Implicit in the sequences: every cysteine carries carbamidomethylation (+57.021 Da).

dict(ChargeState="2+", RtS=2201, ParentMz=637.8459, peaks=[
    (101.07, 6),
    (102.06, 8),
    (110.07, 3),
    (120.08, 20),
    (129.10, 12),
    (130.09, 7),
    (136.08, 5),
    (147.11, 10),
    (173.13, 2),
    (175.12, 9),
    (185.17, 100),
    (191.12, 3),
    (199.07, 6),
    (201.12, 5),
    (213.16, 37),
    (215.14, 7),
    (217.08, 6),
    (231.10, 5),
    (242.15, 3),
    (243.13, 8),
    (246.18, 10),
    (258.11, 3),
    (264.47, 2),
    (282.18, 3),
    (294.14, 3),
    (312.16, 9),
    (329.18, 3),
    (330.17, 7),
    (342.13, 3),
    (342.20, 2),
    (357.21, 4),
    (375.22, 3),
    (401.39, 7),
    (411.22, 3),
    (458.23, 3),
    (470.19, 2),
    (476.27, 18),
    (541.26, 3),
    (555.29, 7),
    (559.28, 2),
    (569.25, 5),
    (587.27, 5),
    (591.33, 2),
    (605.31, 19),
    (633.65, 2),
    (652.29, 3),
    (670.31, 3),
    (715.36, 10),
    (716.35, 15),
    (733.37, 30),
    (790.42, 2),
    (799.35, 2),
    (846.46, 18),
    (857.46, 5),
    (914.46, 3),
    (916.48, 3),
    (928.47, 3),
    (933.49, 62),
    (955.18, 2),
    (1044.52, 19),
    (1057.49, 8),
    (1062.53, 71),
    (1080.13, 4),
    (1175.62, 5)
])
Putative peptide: VLESIQETEVK
Reliability: very high
Modified residues: none
Molecular formula: C55H95N13O21
Matched intensity: 81%
Bonds covered: 10 of 10
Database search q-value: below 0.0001
Protein's organism: Schistosoma mansoni
Order not shown by the fragments: none
Fragment ions:
147.11 y1
246.18 y2
375.22 y3
476.27 y4
605.31 y5
733.37 y6
846.46 y7
933.49 y8
1062.53 y9
1175.62 y10
213.16 b2
342.20 b3
129.10 y1-H2O
130.09 y1-NH3
357.21 y3-H2O
715.36 y6-H2O
716.35 y6-NH3
1044.52 y9-H2O
411.22 b4-H2O
185.17 a2
173.13 internal-SI-CO
199.07 internal-ES-H2O
201.12 internal-SI
215.14 internal-LE-CO
217.08 internal-ES
231.10 internal-ET
242.15 internal-IQ
243.13 internal-LE
258.11 internal-QE
312.16 internal-LES-H2O
329.18 internal-SIQ
330.17 internal-LES
458.23 internal-ESIQ
101.07 imm. Q
102.06 imm. E

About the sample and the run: The sample under study is from Schistosoma mansoni. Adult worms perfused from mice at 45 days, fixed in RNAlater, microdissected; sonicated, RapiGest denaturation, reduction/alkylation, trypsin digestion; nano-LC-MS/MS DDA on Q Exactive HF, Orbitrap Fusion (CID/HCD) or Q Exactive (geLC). Recorded for this sample: material: esophageal fragment; time: adult, 45 days after mouse infection. Digest: trypsin.